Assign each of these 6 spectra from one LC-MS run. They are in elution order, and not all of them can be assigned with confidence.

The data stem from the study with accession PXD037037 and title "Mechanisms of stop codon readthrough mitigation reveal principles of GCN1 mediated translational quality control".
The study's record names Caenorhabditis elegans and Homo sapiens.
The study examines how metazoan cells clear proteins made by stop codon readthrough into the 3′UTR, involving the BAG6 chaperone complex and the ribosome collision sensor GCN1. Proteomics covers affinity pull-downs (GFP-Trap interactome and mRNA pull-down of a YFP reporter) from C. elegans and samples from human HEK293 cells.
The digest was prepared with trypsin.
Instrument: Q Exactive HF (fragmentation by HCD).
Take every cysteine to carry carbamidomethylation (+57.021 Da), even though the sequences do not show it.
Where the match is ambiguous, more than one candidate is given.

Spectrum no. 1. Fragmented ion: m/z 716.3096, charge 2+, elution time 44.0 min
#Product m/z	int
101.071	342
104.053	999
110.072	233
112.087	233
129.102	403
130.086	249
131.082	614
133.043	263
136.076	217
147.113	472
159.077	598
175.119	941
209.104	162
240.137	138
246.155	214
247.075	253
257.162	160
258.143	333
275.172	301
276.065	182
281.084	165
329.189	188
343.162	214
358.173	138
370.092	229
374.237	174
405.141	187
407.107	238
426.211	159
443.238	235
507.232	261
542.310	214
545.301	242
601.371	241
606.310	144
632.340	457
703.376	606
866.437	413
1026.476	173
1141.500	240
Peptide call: SAMDCYASGNVQK via the M+1 peak
Match confidence: high, 99%
Cleavages seen: 10 of 12 | Measured neutral mass: 1430.605 Da (M+1 peak) | Stretches of unproven order: S1-A2, G9-N10
Identified fragments:
immonium Q: 101.07
immonium M: 104.05
y1-H2O: 129.10
y1-NH3: 130.09
a2: 131.08
immonium C(cam): 133.04
immonium Y: 136.08
y1: 147.11
b2: 159.08
int(MD): 247.08
y2-H2O: 257.16
y2-NH3: 258.14
y2: 275.17
int(DC): 276.07
int(SGNV): 358.17
y3: 374.24
b4: 405.14
int(MDC): 407.11
y5: 545.30
y6: 632.34
y7: 703.38
y8: 866.44
y9: 1026.48
y10: 1141.50

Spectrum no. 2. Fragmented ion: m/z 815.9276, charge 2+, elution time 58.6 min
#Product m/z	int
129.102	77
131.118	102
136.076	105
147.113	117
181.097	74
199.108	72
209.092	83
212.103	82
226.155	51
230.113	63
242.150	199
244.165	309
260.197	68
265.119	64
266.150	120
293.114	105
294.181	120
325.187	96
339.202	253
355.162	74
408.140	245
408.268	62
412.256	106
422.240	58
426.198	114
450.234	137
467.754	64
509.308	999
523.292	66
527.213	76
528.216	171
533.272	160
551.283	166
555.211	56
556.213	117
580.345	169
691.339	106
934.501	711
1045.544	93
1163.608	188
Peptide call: EPLQTQPQEAPPAPK
Match confidence: high, 99%
Cleavages seen: 7 of 14 | Measured neutral mass: 1629.841 Da | Stretches of unproven order: E1-Q4, T5-Q6, P7-E9, P12-A13
Identified fragments:
y1-H2O: 129.10
y1: 147.11
a2: 199.11
b2-H2O: 209.09
int(QT-H2O): 212.10
y2-H2O: 226.16
int(QT): 230.11
int(LQ): 242.15
y2: 244.17
int(APP): 266.15
int(PLQ): 339.20
int(PQE): 355.16
y4: 412.26
int(PQEA): 426.20
b4-H2O: 450.23
y9^2: 467.75
y5: 509.31
b5-H2O: 551.28
y6: 580.35
y9: 934.50
y11: 1163.61

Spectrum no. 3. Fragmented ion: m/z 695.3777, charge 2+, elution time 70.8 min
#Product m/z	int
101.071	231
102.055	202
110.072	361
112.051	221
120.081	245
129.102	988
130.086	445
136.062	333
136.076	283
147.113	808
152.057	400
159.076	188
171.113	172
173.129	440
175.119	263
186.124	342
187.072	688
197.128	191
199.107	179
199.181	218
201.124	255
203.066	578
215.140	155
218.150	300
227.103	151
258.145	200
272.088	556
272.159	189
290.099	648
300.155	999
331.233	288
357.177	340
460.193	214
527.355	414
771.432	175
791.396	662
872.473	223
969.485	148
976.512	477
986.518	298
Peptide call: GELIGKPEFAAEK via the M+1 peak
Match confidence: fairly high, 85%
Cleavages seen: 5 of 12 | Measured neutral mass: 1388.741 Da (M+1 peak) | Stretches of unproven order: G1-E2, G5-K6, P7-E12
Identified fragments:
immonium E: 102.06
immonium F: 120.08
y1-H2O: 129.10
y1-NH3: 130.09
y1: 147.11
a2: 159.08
b2: 187.07
y2-H2O: 258.15
a3: 272.16
b3: 300.16
y7: 791.40
y9: 976.51

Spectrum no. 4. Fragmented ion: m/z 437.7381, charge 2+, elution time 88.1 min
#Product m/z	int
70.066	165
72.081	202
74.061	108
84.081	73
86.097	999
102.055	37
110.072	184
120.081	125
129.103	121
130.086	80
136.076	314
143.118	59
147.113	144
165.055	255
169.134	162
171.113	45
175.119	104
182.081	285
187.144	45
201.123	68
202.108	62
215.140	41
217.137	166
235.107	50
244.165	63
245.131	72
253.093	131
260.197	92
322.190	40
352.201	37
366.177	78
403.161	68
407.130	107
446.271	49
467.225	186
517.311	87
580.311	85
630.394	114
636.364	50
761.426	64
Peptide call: TIHDLLY
Match confidence: fairly high, 95%
Cleavages seen: 5 of 6 | Measured neutral mass: 873.462 Da | Stretches of unproven order: T1-I2
Identified fragments:
a1: 74.06
immonium L/I: 86.10
immonium H: 110.07
immonium Y: 136.08
y1: 182.08
a2: 187.14
b2: 215.14
int(HD): 253.09
b3: 352.20
int(IHD): 366.18
b4: 467.23
b5: 580.31

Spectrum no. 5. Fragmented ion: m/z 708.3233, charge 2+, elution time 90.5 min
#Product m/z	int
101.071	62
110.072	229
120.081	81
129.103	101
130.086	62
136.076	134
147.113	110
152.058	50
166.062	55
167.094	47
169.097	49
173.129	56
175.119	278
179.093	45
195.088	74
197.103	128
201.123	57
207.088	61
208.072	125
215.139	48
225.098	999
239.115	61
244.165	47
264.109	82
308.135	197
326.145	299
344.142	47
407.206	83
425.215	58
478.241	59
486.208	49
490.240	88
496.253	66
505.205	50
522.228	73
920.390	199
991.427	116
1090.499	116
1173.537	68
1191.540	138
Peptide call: SHTVAPWDW[Dioxidation]ER
Match confidence: medium, 70%
Close rivals: SHTVAPW[Dioxidation]DWER (very low, 20%)
Measured neutral mass: 1414.632 Da
Identified fragments, taking the likeliest candidate:
immonium H: 110.07
int(AP): 169.10
int(TV-CO): 173.13
y1: 175.12
a2: 197.10
int(TV): 201.12
b2-H2O: 207.09
b2: 225.10
int(HT): 239.12
b3-H2O: 308.14
b3: 326.15
b4-H2O: 407.21
b4: 425.22
b5-H2O: 478.24
b5: 496.25
y3-NH3: 505.21
y3: 522.23
y6: 920.39
y7: 991.43
y8: 1090.50
y9-H2O: 1173.54
y9: 1191.54

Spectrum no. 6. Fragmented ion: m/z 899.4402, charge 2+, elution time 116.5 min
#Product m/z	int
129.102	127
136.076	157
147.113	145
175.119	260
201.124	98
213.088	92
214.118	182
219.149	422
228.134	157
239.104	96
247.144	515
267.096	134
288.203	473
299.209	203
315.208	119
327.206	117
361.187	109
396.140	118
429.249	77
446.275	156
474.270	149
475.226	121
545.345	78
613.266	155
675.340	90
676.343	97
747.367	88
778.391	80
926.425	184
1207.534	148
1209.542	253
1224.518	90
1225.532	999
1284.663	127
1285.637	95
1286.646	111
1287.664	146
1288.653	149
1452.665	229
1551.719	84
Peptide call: unassigned
Measured neutral mass: 1796.866 Da